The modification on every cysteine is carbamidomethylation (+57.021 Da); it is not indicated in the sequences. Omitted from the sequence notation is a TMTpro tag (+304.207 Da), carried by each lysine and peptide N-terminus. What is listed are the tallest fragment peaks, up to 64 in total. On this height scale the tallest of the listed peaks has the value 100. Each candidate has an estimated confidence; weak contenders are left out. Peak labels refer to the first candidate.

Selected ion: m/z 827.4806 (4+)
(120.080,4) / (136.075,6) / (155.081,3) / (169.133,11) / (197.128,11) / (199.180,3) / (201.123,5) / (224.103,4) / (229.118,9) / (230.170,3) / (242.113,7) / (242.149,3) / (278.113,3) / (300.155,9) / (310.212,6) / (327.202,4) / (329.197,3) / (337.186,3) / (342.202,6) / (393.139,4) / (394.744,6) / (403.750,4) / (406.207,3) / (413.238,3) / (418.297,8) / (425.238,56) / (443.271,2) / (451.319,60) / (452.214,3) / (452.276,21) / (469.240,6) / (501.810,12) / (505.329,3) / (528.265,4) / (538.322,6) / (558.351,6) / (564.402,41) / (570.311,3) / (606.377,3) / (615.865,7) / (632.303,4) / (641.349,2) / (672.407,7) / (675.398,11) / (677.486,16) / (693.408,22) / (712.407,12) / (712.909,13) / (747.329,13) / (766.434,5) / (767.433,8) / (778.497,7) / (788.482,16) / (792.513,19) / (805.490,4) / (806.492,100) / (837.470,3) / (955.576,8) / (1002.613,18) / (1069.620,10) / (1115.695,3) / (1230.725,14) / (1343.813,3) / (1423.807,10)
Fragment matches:
451.319 y1+ +K
564.402 y2+ +L
677.486 y3+ +L
792.513 y4+ +D
955.576 y5+ +Y
1069.620 y6+ +N
1423.807 y10+
712.407 y10++
418.297 b1+ +I
505.329 b2+ +S
606.377 b3+ +T
693.408 b4+ +S
806.492 b5+ +L
1002.613 b7+ +PV
1115.695 b8+ +L
1230.725 b9+ +D
1343.813 b10+ +L
767.433 y11-H2O++
675.398 b4-H2O+
788.482 b5-H2O+
778.497 a5+
155.081 internal-PG
169.133 internal-PV-CO
197.128 internal-PV
201.123 internal-SL
224.103 internal-PGS-H2O
229.118 internal-LD
242.113 internal-PGS
242.149 internal-IQ
278.113 internal-NY
300.155 internal-IDA
310.212 internal-LPV
342.202 internal-LDL
393.139 internal-NYD
413.238 internal-LIDA
425.238 internal-PVLD
469.240 internal-PGSIN
538.322 internal-PVLDL
632.303 internal-PGSINY
136.075 imm(Y)
712.909 y10++ isotope
Best hit: ISTSLPVLDLIDAIQPGSINYDLLK
Chance of being right: 0.99
Modifications: only the fixed ones
Precursor mass error: -1.5 ppm
Matched intensity: 82%
Bond coverage: 16 of 24
Protein match: Plastin-2 (LCP1, P13796)
Position in protein: 546-570
Organism: Homo sapiens
Measured neutral mass: 3305.893 Da
Order not shown by the fragments: P6-V7, I11-Q15, P16-I19

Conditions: Organism(s): Homo sapiens. The proteins had been digested by trypsin. Mass spectrometer: Orbitrap Exploris 480. Fragmentation method: HCD.